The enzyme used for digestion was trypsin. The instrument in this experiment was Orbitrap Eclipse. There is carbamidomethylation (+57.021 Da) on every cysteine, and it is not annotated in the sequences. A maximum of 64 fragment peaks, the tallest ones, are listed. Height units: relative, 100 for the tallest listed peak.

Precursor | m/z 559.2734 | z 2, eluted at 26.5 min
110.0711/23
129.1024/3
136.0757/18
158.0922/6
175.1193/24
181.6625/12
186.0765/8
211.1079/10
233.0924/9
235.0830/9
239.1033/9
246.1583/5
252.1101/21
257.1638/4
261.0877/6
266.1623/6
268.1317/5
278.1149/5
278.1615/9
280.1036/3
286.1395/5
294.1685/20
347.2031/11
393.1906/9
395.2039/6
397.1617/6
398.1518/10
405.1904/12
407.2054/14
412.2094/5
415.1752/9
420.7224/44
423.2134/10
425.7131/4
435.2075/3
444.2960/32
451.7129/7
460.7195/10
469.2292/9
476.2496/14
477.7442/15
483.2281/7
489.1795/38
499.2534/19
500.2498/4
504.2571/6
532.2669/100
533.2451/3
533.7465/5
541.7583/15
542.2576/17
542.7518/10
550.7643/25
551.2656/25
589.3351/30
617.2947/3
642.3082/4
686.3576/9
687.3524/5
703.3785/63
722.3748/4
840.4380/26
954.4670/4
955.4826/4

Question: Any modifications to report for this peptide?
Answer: No, nothing to report.

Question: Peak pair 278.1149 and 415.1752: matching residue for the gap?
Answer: Peak-to-peak difference 137.0603; matches histidine (H), residue mass 137.0589.

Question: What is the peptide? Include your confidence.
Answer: YNHNLETAR (99%)

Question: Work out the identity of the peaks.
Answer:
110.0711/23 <H immonium>
129.1024/3 <unknown>
136.0757/18 <Y immonium>
158.0922/6 <y1-NH3>
175.1193/24 <y1>
181.6625/12 <unknown>
186.0765/8 <unknown>
211.1079/10 <unknown>
233.0924/9 <unknown>
235.0830/9 <unknown>
239.1033/9 <unknown>
246.1583/5 <y2>
252.1101/21 <internal-NH>
257.1638/4 <unknown>
261.0877/6 <b2-NH3>
266.1623/6 <unknown>
268.1317/5 <unknown>
278.1149/5 <b2>
278.1615/9 <unknown>
280.1036/3 <unknown>
286.1395/5 <unknown>
294.1685/20 <unknown>
347.2031/11 <y3>
393.1906/9 <unknown>
395.2039/6 <unknown>
397.1617/6 <b3-H2O>
398.1518/10 <b3-NH3>
405.1904/12 <unknown>
407.2054/14 <unknown>
412.2094/5 <y7-NH3++>
415.1752/9 <b3>
420.7224/44 <y7++>
423.2134/10 <unknown>
425.7131/4 <unknown>
435.2075/3 <unknown>
444.2960/32 <unknown>
451.7129/7 <unknown>
460.7195/10 <unknown>
469.2292/9 <y8-NH3++>
476.2496/14 <y4>
477.7442/15 <y8++>
483.2281/7 <unknown>
489.1795/38 <unknown>
499.2534/19 <unknown>
500.2498/4 <unknown>
504.2571/6 <unknown>
532.2669/100 <unknown>
533.2451/3 <unknown>
533.7465/5 <unknown>
541.7583/15 <unknown>
542.2576/17 <unknown>
542.7518/10 <unknown>
550.7643/25 <precursor-NH3++>
551.2656/25 <precursor-NH3++ isotope>
589.3351/30 <y5>
617.2947/3 <unknown>
642.3082/4 <b5>
686.3576/9 <y6-NH3>
687.3524/5 <unknown>
703.3785/63 <y6>
722.3748/4 <unknown>
840.4380/26 <y7>
954.4670/4 <unknown>
955.4826/4 <unknown>

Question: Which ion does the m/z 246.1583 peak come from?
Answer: The peak at m/z 246.1583 belongs to y2, i.e. the last 2 residues (AR), charge 1+.

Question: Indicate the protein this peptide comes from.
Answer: Biotin synthase (bioB, P9WPQ7), residues 182 to 190.

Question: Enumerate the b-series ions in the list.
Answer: b2, b3 and b5.

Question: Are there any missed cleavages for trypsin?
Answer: Missed sites: 0.